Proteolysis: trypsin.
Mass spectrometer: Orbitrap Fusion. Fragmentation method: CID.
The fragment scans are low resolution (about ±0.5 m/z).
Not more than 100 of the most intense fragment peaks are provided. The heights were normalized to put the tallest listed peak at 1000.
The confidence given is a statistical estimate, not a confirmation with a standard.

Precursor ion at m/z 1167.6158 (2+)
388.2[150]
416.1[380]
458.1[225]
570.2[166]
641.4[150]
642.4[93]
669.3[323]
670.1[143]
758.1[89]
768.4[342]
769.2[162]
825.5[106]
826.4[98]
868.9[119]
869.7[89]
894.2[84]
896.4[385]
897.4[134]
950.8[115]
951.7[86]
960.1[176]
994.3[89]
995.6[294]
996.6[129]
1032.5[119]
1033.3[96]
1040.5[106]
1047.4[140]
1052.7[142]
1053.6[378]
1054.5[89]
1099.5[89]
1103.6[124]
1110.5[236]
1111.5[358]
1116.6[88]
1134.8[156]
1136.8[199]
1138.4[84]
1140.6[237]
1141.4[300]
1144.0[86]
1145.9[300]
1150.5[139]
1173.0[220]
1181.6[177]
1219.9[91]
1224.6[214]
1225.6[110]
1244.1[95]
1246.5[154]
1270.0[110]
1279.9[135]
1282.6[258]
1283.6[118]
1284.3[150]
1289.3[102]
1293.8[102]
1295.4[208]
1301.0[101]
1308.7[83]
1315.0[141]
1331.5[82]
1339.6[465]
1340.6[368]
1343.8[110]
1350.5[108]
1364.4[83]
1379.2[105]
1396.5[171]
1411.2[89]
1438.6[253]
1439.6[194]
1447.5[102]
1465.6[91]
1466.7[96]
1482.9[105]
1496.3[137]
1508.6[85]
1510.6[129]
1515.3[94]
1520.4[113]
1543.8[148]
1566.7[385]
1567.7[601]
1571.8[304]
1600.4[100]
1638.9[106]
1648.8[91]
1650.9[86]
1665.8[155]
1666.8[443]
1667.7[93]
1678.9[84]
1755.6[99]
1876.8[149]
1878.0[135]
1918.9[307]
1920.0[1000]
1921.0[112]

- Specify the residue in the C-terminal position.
  Residue: arginine (R).

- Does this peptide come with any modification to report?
  Yes - a TMT 6/10/11-plex tag on the N-terminus.

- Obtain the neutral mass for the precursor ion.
  2333.217 Da; that is (m/z − 1.00728) times 2.

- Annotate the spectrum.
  [(458.1, "y4"), (1053.6, "y11"), (1110.5, "y12"), (1181.6, "y13"), (1282.6, "y14"), (1339.6, "y15"), (1438.6, "y16"), (1566.7, "y18"), (1665.8, "y19"), (1918.9, "y22"), (960.1, "y22^2"), (416.1, "b2"), (570.2, "b4"), (669.3, "b5"), (768.4, "b6"), (825.5, "b7"), (896.4, "b8"), (995.6, "b9"), (1224.6, "b12"), (1465.6, "b15"), (1876.8, "b20"), (1648.8, "y19-NH3"), (388.2, "a2"), (641.4, "a5"), (769.2, "b6 M+1"), (897.4, "b8 M+1"), (996.6, "b9 M+1"), (1054.5, "y11 M+1"), (1225.6, "b12 M+1"), (1283.6, "y14 M+1"), (1340.6, "y15 M+1"), (1439.6, "y16 M+1"), (1466.7, "b15 M+1"), (1878.0, "b20 M+1")]

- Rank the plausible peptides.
  (+229.16)-GEPGVVGAVGTAGPSGPSGLPGER
P(correct): 99%

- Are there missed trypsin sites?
  No, none.